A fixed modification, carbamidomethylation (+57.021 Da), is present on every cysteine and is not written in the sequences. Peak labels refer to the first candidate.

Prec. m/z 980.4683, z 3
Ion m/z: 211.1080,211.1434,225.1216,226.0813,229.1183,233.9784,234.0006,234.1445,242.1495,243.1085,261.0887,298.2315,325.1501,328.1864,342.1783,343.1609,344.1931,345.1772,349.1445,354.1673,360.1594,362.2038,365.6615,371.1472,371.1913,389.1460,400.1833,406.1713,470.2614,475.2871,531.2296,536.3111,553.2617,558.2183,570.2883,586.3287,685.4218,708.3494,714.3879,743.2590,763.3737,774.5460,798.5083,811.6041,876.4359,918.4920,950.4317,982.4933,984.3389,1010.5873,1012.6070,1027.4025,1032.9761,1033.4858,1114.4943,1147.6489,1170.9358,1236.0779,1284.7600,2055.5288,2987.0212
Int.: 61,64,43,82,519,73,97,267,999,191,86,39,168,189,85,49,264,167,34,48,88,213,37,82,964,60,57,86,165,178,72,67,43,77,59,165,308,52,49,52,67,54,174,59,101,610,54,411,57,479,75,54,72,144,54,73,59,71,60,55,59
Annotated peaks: 211.1080 [int. VE-H2O]; 211.1434 [int. LP]; 229.1183 [int. VE]; 234.1445 [y2]; 242.1495 [b2]; 243.1085 [int. NQ]; 325.1501 [int. EVN-H2O]; 328.1864 [int. VEV]; 342.1783 [int. VNQ]; 343.1609 [int. EVN]; 344.1931 [y3-H2O]; 345.1772 [y3-NH3]; 362.2038 [y3]; 371.1913 [b3]; 406.1713 [int. NQY]; 470.2614 [b4]; 475.2871 [y4]; 536.3111 [int. PDLPL]; 685.4218 [y6]; 798.5083 [y7]; 1010.5873 [y9]; 1032.9761 [y18++]; 1033.4858 [y18++ isotope]; 1147.6489 [y10]
Proposed peptide: [Carbamyl]-VVEVNQYANECAEENHPDLPLIQSK
Certainty: 90%
Mods: carbamylation on the N-terminus
Calculated monoisotopic mass: 2938.3767 Da
Error: +2.2 ppm
Explained intensity: 64%
Bond coverage: 11 of 24
Protein: Spectrin alpha chain, erythrocytic 1 (SPTA1, P02549)
Observed mass: 2938.383 Da

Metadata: Sample: Homo sapiens. The sample: material: lung tissue; clinical group: adjacent non-tumor lung; method: label-free LC-MS/MS, Q Exactive, basic reversed-phase fractionation; fraction: bRPLC fraction 12. The enzyme used for digestion was trypsin. Precursor fragmentation: HCD.